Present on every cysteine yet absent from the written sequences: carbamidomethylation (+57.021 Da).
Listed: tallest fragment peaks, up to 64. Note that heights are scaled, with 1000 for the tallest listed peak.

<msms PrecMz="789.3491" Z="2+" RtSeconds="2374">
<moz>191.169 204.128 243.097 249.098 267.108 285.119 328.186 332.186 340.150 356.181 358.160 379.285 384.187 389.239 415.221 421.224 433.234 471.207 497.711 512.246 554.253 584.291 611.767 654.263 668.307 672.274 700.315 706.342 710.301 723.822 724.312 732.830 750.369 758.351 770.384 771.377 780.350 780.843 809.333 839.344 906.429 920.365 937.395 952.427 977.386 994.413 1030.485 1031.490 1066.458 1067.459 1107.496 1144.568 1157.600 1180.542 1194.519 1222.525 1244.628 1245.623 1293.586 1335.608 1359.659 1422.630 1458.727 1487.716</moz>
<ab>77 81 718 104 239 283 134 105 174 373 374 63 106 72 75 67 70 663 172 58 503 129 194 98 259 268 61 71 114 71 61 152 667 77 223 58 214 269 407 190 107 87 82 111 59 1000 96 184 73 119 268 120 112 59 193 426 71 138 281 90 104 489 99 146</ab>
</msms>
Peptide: [Acetyl]-AELDIGQHCQVEH
ID confidence: 99%
Molecular formula: C65H100N20O24S | Monoisotopic mass: 1576.6940 Da | Cleavages seen: 12 of 12 | Species: Homo sapiens | Precursor neutral mass: 1576.684 Da
Peak assignments: 243.097 = b2, 267.108 = y2-H2O, 285.119 = y2, 328.186 = a3, 340.150 = internal-ELD-H2O, 356.181 = b3, 358.160 = internal-ELD, 384.187 = y3, 471.207 = b4, 497.711 = y8 2+, 512.246 = y4, 554.253 = y9 2+, 584.291 = b5, 611.767 = y10 2+, 654.263 = y5-H2O, 668.307 = y11 2+, 672.274 = y5, 723.822 = y12-H2O 2+, 724.312 = y12-NH3 2+, 732.830 = y12 2+, 780.350 = p-H2O 2+, 780.843 = p-NH3 2+, 809.333 = y6, 906.429 = b8, 920.365 = y7-NH3, 937.395 = y7, 977.386 = y8-NH3, 994.413 = y8, 1066.458 = b9, 1107.496 = y9, 1194.519 = b10, 1222.525 = y10, 1293.586 = b11, 1335.608 = y11, 1422.630 = b12

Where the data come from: The biological source of the sample is Homo sapiens. Recorded for this sample: strain: BT-474; material: cultured breast cancer cells; extract: full proteome, hydrophilic strong anion exchange fractionation; fraction: 19. The method of fragmentation was HCD.